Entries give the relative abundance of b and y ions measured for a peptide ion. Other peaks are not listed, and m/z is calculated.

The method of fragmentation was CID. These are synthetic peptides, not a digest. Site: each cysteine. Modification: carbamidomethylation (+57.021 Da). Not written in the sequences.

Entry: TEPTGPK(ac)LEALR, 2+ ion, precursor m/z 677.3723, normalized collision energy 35
x=463.277 y=1 "y8++"; x=488.283 y=1 "y4+"; x=562.327 y=100 "y10++"; x=868.525 y=3 "y7+"; x=925.547 y=5 "y8+"; x=1123.647 y=6 "y10+"

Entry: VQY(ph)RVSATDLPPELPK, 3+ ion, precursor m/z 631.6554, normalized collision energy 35
x=228.134 y=2 "b2+"; x=244.166 y=5 "y2+"; x=292.176 y=1 "y5++"; x=340.703 y=21 "y6++"; x=357.250 y=6 "y3+"; x=363.670 y=2 "b5++";
x=397.245 y=3 "y7++"; x=407.186 y=3 "b6++"; x=442.705 y=4 "b7++"; x=471.164 y=3 "b3+"; x=486.292 y=7 "y4+"; x=493.229 y=10 "b8++";
x=505.282 y=3 "y9++"; x=540.800 y=3 "y10++"; x=550.742 y=45 "b9++"; x=583.345 y=13 "y5+"; x=584.316 y=11 "y11++"; x=607.284 y=90 "b10++";
x=655.811 y=4 "b11++"; x=680.398 y=100 "y6+"; x=704.337 y=2 "b12++"; x=711.901 y=1 "y13++"; x=726.333 y=4 "b5+"; x=768.858 y=8 "b13++";
x=793.482 y=14 "y7+"; x=813.365 y=2 "b6+"; x=825.400 y=12 "b14++"; x=833.416 y=21 "y14++"; x=873.927 y=6 "b15++"; x=884.403 y=6 "b7+";
x=897.445 y=4 "y15++"; x=908.509 y=14 "y8+"; x=1009.556 y=4 "y9+"; x=1080.594 y=2 "y10+"; x=1100.477 y=4 "b9+"; x=1213.561 y=7 "b10+"

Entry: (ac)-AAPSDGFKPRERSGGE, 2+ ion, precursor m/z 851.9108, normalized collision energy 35
x=444.220 y=1 "y8++"; x=505.237 y=6 "y5+"; x=508.268 y=2 "y9++"; x=610.313 y=100 "y11++"; x=634.279 y=3 "y6+"; x=667.826 y=1 "y12++";
x=677.847 y=2 "b12++"; x=721.363 y=1 "b13++"; x=759.868 y=5 "y14++"; x=778.384 y=4 "b15++"; x=795.387 y=3 "y15++"; x=887.433 y=3 "y8+";
x=1069.542 y=1 "b10+"; x=1198.585 y=2 "b11+"

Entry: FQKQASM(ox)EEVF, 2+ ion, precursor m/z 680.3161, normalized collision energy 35
x=265.155 y=7 "y2+"; x=276.134 y=12 "b2+"; x=404.229 y=4 "b3+"; x=483.721 y=4 "b8++"; x=523.240 y=3 "y4+"; x=532.288 y=8 "b4+";
x=542.753 y=7 "y9++"; x=548.242 y=41 "b9++"; x=597.777 y=100 "b10++"; x=603.325 y=14 "b5+"; x=606.782 y=8 "y10++"; x=670.275 y=9 "y5+";
x=690.357 y=3 "b6+"; x=757.307 y=6 "y6+"; x=828.344 y=2 "y7+"; x=837.392 y=7 "b7+"; x=956.403 y=4 "y8+"; x=966.435 y=4 "b8+";
x=1084.498 y=11 "y9+"; x=1095.478 y=16 "b9+"; x=1194.546 y=3 "b10+"; x=1212.557 y=1 "y10+"

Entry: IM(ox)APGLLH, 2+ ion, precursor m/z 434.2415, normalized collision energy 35
x=156.077 y=10 "y1+"; x=261.127 y=39 "b2+"; x=268.663 y=3 "y5++"; x=269.161 y=4 "y2+"; x=304.182 y=1 "y6++"; x=332.164 y=29 "b3+";
x=377.699 y=16 "y7++"; x=439.266 y=2 "y4+"; x=536.319 y=49 "y5+"; x=599.322 y=3 "b6+"; x=607.356 y=100 "y6+"; x=712.406 y=13 "b7+";
x=754.392 y=8 "y7+"

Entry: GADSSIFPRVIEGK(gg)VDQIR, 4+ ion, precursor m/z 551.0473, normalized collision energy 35
x=244.093 y=2 "b3+"; x=331.125 y=1 "b4+"; x=418.157 y=1 "b5+"; x=465.262 y=2 "y7++"; x=508.627 y=5 "y12+++"; x=524.611 y=1 "b14+++";
x=531.289 y=5 "y4+"; x=557.649 y=8 "y13+++"; x=595.976 y=16 "b16+++"; x=624.355 y=7 "y15+++"; x=630.357 y=2 "y5+"; x=635.859 y=2 "y10++";
x=653.365 y=24 "y16+++"; x=691.708 y=100 "y17+++"; x=762.436 y=2 "y12++"; x=835.947 y=1 "b15++"

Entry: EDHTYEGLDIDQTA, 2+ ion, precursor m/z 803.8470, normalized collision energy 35
x=319.161 y=4 "y3+"; x=382.136 y=2 "b3+"; x=416.659 y=14 "b7++"; x=434.188 y=9 "y4+"; x=473.201 y=2 "b8++"; x=483.183 y=3 "b4+";
x=530.715 y=4 "b9++"; x=547.272 y=7 "y5+"; x=587.257 y=6 "b10++"; x=644.770 y=31 "b11++"; x=646.247 y=15 "b5+"; x=662.299 y=21 "y6+";
x=708.799 y=27 "b12++"; x=739.326 y=3 "y13++"; x=759.323 y=100 "b13++"; x=775.383 y=25 "y7+"; x=832.405 y=15 "y8+"; x=945.395 y=55 "b8+";
x=961.447 y=11 "y9+"; x=1060.422 y=21 "b9+"; x=1124.511 y=3 "y10+"; x=1173.506 y=46 "b10+"; x=1225.558 y=2 "y11+"; x=1288.533 y=16 "b11+";
x=1416.591 y=20 "b12+"